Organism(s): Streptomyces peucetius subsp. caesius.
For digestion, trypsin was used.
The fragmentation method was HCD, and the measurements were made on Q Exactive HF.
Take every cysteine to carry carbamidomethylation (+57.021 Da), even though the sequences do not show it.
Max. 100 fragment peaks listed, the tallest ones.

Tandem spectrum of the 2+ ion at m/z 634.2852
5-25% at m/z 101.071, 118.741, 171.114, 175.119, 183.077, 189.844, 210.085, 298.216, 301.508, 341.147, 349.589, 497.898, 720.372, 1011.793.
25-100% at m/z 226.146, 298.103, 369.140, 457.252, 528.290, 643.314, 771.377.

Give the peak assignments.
{"101.071": "imm(Q)", "175.119": "y1", "183.077": "b2", "298.103": "b3", "341.147": "a4", "369.140": "b4", "457.252": "y4", "528.290": "y5", "643.314": "y6", "771.377": "y7"}

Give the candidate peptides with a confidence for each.
- (-17.03)-QADAQQDAPANR: fairly confident